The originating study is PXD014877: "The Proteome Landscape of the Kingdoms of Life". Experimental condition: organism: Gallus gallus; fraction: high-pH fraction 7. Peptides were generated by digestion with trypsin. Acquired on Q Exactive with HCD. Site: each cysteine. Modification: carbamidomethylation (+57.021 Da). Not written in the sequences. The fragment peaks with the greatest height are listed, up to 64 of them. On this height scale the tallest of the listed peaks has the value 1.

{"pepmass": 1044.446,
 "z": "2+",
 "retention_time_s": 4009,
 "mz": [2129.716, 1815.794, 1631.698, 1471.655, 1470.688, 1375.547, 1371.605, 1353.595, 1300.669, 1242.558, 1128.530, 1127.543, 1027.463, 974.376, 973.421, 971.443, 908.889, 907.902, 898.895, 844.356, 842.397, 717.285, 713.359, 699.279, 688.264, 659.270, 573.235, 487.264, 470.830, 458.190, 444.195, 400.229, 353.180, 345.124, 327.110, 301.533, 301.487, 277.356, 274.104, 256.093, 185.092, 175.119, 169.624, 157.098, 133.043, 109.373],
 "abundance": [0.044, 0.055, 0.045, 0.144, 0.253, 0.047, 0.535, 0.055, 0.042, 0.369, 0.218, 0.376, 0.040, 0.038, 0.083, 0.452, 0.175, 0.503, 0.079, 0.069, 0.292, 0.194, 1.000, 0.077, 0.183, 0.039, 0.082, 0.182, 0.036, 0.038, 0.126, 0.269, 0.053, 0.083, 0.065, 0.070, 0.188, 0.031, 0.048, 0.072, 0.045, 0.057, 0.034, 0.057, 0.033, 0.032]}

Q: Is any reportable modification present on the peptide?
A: Yes, the peptide has deamidation on N9.

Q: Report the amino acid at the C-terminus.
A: R, that is, arginine.

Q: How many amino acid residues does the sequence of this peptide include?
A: 19 residues in total.

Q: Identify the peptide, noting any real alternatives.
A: GSEPSCVEN[Deamidated]GVEEPESPQR [almost certain]

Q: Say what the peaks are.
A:
133.043  immonium C(cam)
157.098  int. GV
175.119  y1
185.092  int. PS
256.093  b3-18
274.104  b3
327.110  int. PSC-18
345.124  int. PSC
400.229  y3
444.195  int. PSCV
458.190  b5
487.264  y4
573.235  int. PSCVE
688.264  int. PSCVEN[Deamidated]
699.279  b7-18
713.359  y6
717.285  b7
842.397  y7
898.895  y16-18^2+
907.902  y16^2+
971.443  y8
1127.543  y10
1242.558  y11
1353.595  y12-18
1371.605  y12
1375.547  b13
1470.688  y13

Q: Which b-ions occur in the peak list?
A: b3, b5, b7 and b13.

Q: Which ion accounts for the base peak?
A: m/z 713.359 is identified as y6, representing the last 6 residues (PESPQR), charge 1+.

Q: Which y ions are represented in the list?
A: y1, y3, y4, y6, y7, y8, y10, y11, y12, y13 and y16.